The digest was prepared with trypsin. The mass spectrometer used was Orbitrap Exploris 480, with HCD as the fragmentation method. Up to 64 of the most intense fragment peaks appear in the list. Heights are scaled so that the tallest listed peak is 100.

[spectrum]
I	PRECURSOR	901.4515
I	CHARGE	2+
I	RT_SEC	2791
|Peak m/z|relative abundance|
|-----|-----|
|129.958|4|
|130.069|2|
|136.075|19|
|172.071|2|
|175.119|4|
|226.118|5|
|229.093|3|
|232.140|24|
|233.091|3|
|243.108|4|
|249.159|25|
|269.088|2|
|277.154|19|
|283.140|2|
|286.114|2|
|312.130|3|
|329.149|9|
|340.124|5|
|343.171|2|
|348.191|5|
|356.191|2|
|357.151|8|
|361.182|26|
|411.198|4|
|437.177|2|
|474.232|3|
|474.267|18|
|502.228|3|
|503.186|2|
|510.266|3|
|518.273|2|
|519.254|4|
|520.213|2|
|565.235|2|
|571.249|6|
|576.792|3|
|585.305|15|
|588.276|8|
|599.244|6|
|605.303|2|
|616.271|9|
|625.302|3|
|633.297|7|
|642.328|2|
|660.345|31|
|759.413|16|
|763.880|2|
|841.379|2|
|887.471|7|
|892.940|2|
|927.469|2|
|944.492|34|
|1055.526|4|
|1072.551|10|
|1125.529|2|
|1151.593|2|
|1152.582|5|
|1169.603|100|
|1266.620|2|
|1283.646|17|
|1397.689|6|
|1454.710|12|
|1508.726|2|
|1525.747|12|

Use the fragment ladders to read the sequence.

For precursor m/z 901.4515 and charge 2+: neutral mass 1800.888 Da.

y ions, from the C-terminus, starting at water plus a proton (19.018):
y1 175.119: +156.101 = R
y2 232.140: +57.021 = G
y3 361.182: +129.042 = E
y4 474.267: +113.085 = L/I
y5 660.345: +186.078 = W
y6 759.413: +99.068 = V
y7 887.471: +128.058 = Q
y8 944.492: +57.021 = G
y9 1072.551: +128.059 = Q
y10 1169.603: +97.052 = P
y11 1283.646: +114.043 = N
y12 1397.689: +114.043 = N
y13 1454.710: +57.021 = G
y14 1525.747: +71.037 = A
Remaining mass between the last y ion and MH+: 276.15 = tentatively L/I + Y, order unknown

b ions in order from the N-terminus, measured from a proton (1.007):
b2 277.154: +276.147 = tentatively L/I + Y, order unknown
b3 348.191: +71.037 = A
b5 519.254: +171.063 = tentatively G + N, order unknown
b6 633.297: +114.043 = N

Sequence with mass gaps: [276.147 Da]AGNNPQGQVWLEGR. Any L could be I.

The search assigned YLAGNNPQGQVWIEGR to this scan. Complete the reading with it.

- YL: calculated 276.147, observed 276.147
The whole peptide comes to 1800.891 Da, against 1800.888 measured.

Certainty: 99%
Peak identities:
136.075,immonium Y
172.071,int GN
175.119,y1
226.118,int PQ
229.093,int NN
232.140,y2
243.108,int AGN
249.159,a2
277.154,b2
283.140,int PQG
286.114,int GNN
343.171,y3-H2O
348.191,b3
356.191,int LAGN
357.151,int AGNN
361.182,y3
411.198,int PQGQ
474.267,y4
502.228,b5-NH3
510.266,int PQGQV
519.254,b5
576.792,y10-NH3(2+)
585.305,y10(2+)
605.303,a6
616.271,b6-NH3
633.297,b6
642.328,y11(2+)
660.345,y5
759.413,y6
841.379,b8-NH3
887.471,y7
892.940,parent-NH3(2+)
927.469,y8-NH3
944.492,y8
1055.526,y9-NH3
1072.551,y9
1125.529,b11-NH3
1151.593,y10-H2O
1152.582,y10-NH3
1169.603,y10
1266.620,y11-NH3
1283.646,y11
1397.689,y12
1454.710,y13
1508.726,y14-NH3
1525.747,y14